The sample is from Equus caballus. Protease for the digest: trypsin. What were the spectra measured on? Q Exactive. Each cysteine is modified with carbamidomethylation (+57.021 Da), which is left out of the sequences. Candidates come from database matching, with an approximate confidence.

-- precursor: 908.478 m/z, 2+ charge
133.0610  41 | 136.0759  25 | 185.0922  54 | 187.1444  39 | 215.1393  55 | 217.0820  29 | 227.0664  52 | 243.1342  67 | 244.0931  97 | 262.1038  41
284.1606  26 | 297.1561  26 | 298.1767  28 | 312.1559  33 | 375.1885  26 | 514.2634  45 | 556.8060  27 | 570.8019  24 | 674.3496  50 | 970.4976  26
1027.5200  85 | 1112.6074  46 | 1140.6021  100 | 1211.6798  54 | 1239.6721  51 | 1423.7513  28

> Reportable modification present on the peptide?
No modifications to list.

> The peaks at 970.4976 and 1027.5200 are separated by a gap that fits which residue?
Measured gap 57.0224 versus residue mass 57.0215: a match to glycine (G).

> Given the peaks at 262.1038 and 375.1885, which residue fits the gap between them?
gap=113.0847; residue=leucine or isoleucine (L/I); residue mass=113.0841

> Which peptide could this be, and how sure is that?
1) DTLTSRPAQGIVTTLEN, probability 99%

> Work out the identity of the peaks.
- b(11), 1140.6021
- y(2)-H2O, 244.0931
- b(10), 1027.5200
- internal LE, 243.1342
- internal TL, 215.1393
- a(12), 1211.6798
- b(12), 1239.6721
- b(6), 674.3496
- a(11), 1112.6074
- b(10)²⁺, 514.2634
- y(1), 133.0610
- y(2), 262.1038
- internal TL-CO, 187.1444
- b(3)-H2O, 312.1559
- b(2), 217.0820
- b(14)-H2O, 1423.7513
- internal PAQ, 297.1561
- y(3), 375.1885
- b(9), 970.4976
- b(11)²⁺, 570.8019

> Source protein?
Fibronectin (FN1, Q28377), residues 1888 to 1904.

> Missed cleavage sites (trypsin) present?
No missed sites.

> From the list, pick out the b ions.
b2, b6, b9, b10, b11 and b12.

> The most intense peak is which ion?
For m/z 1140.6021, the assignment is b(11): the first 11 residues (DTLTSRPAQGI), charge 1+.